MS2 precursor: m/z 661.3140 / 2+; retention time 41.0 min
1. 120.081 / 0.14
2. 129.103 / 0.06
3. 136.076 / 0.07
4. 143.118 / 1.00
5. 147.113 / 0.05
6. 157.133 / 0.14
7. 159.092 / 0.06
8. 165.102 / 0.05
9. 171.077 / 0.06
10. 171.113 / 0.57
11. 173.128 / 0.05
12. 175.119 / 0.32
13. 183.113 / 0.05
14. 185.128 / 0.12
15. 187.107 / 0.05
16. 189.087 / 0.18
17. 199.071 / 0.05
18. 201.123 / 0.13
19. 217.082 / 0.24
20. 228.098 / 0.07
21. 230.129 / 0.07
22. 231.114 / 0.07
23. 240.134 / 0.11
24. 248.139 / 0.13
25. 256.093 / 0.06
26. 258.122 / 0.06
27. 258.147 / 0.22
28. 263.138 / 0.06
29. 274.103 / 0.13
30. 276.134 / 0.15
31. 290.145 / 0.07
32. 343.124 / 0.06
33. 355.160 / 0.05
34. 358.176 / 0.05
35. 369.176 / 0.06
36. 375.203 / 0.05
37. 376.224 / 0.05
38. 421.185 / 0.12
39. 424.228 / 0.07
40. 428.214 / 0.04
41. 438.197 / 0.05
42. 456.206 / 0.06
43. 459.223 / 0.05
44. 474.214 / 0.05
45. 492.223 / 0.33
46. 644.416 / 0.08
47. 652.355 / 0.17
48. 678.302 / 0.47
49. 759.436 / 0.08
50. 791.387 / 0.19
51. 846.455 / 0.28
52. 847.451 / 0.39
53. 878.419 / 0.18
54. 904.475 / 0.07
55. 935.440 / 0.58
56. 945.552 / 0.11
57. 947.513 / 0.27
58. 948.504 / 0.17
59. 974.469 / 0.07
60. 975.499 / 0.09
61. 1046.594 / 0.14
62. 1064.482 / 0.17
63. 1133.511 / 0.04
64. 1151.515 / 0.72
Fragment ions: y1 +R 175.119 | y2 +D 290.145 | y3 +M 421.185 | y4 +A 492.223 | y5 +W 678.302 | y6 +L 791.387 | y7 +S 878.419 | y8 +G 935.440 | y9 +E 1064.482 | y10 +S 1151.515 | b2 +AV 171.113 | b3 +S 258.147 | y4-H2O 474.214 | y8-H2O^2 459.223 | y10-H2O 1133.511 | b3-H2O 240.134 | b4-H2O 369.176 | a2 143.118 | int. SL-CO 173.128 | int. SL-H2O 183.113 | int. VS 187.107 | int. SE-CO 189.087 | int. SE-H2O 199.071 | int. SL 201.123 | int. SE 217.082 | int. WA-CO 230.129 | int. SEG-H2O 256.093 | int. WA 258.122 | int. SEG 274.103 | imm. W 159.092
Sequence: AVSEGSLWAMDR - almost certain
Modified residues: none; Elemental formula: C56H88N16O19S; Precursor error: +0.2 ppm; Explained intensity: 64%; Backbone bonds with an ion: 10 of 11; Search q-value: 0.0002; Source protein: cAMP-dependent protein kinase type II regulatory subunit (PSYICH_LOCUS11074, A0A9P0D4J9); Residues whose order the peaks leave open: A1-V2

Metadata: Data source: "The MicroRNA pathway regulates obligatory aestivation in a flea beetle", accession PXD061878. Taxonomy: Psylliodes chrysocephalus. Experimental condition: material: whole body, adult females (pool of 4). Digestion of the proteins employed trypsin. Spectra were recorded on Q Exactive using HCD fragmentation.